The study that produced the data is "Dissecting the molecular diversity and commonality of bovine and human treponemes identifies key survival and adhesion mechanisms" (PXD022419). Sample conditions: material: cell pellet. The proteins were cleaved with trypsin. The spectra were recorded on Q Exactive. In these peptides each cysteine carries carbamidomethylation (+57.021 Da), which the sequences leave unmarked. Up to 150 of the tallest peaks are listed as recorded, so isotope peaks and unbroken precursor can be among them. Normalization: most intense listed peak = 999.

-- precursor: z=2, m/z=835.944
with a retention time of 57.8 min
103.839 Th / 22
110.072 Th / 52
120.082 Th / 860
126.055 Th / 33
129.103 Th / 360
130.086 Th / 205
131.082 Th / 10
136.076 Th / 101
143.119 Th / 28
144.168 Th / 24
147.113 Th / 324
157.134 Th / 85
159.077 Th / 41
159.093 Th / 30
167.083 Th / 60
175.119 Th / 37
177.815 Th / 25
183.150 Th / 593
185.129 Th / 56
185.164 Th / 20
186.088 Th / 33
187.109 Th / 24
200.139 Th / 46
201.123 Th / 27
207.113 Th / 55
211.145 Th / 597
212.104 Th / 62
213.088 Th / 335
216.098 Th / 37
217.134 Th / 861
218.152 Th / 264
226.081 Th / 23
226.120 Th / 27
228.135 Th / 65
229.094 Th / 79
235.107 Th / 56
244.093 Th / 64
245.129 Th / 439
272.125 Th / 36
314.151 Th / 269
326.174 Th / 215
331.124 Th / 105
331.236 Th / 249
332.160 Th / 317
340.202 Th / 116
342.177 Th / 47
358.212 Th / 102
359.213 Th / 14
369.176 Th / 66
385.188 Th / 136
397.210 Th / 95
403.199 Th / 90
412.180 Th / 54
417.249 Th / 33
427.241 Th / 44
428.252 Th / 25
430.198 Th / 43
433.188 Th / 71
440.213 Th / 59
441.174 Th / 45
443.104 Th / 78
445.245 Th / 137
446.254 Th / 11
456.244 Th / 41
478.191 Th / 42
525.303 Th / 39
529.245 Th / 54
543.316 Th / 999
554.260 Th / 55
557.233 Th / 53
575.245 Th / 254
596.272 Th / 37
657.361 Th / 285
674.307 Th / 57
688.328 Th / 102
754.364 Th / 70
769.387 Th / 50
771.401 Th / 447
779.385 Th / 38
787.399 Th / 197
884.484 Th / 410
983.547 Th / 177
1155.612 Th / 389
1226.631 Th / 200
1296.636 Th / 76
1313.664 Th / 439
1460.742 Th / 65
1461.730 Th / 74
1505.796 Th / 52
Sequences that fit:
  LPFSAGDVINNPDLAK (prob. 0.99)
Modifications: none
Elemental formula: C75H119N19O24
Calculated mass: 1669.8675 Da
Explained intensity: 89%
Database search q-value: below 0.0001
Residues whose order the peaks leave open: G6-D7
Labelled peaks: [(147.113, "y1"), (218.152, "y2"), (331.236, "y3"), (446.254, "y4"), (543.316, "y5"), (657.361, "y6"), (771.401, "y7"), (884.484, "y8"), (983.547, "y9"), (1155.612, "y11"), (1226.631, "y12"), (1313.664, "y13"), (1460.742, "y14"), (779.385, "y15++"), (211.145, "b2"), (358.212, "b3"), (445.245, "b4"), (688.328, "b7"), (787.399, "b8"), (129.103, "y1-H2O"), (130.086, "y1-NH3"), (200.139, "y2-H2O"), (201.123, "y2-NH3"), (428.252, "y4-H2O"), (525.303, "y5-H2O"), (754.364, "y7-NH3"), (1296.636, "y13-NH3"), (340.202, "b3-H2O"), (427.241, "b4-H2O"), (769.387, "b8-H2O"), (183.150, "a2"), (417.249, "a4"), (131.082, "int. SA-CO"), (157.134, "int. LA-CO"), (159.077, "int. SA"), (185.129, "int. LA"), (207.113, "int. FS-CO"), (212.104, "int. NP"), (213.088, "int. PD"), (216.098, "int. SAG"), (217.134, "int. PF-CO"), (228.135, "int. IN"), (229.094, "int. NN"), (235.107, "int. FS"), (244.093, "int. AGD"), (245.129, "int. PF"), (272.125, "int. GDV"), (314.151, "int. PFS-H2O"), (326.174, "int. PDL"), (331.124, "int. SAGD"), (332.160, "int. PFS"), (342.177, "int. INN"), (397.210, "int. PDLA"), (403.199, "int. PFSA"), (440.213, "int. NPDL"), (441.174, "int. NNPD"), (575.245, "int. PFSAGD"), (120.082, "imm F"), (359.213, "b3 isotope")]